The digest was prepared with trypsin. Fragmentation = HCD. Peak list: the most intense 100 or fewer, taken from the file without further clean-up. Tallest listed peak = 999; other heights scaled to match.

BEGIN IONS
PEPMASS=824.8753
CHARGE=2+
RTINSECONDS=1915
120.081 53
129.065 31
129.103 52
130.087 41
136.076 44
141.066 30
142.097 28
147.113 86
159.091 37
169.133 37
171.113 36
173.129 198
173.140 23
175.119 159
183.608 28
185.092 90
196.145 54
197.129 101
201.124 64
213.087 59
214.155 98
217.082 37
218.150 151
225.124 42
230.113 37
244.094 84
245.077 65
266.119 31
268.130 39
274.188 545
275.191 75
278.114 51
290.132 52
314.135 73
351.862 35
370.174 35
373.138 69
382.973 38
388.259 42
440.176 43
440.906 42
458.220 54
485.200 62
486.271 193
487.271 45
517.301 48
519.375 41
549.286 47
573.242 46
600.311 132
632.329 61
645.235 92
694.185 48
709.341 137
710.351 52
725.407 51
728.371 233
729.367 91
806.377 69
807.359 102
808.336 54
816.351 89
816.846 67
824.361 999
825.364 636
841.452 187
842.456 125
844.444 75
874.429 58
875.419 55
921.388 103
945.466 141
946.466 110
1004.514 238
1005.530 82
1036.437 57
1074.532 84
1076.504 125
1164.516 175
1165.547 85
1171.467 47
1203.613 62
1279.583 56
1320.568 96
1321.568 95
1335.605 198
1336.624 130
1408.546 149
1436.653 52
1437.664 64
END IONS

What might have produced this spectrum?
DPTGNC[Carbamidomethyl]YIQNPDVR, firm, 99%

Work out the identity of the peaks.
136.08: imm Y
175.12: y1+
185.09: a2+
213.09: b2+
274.19: y2+
275.19: y2+ 13C
314.14: b3+
370.17: internal-PTGN
485.20: b5+
486.27: y4+
487.27: y4+ 13C
600.31: y5+
645.24: b6+
728.37: y6+
816.35: parent-NH3++
816.85: parent-NH3++ 13C
841.45: y7+
842.46: y7+ 13C
921.39: b8+
1004.51: y8+
1335.61: y11+
1436.65: y12+
1437.66: y12+ 13C

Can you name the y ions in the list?
y1, y2, y4, y5, y6, y7, y8, y11 and y12.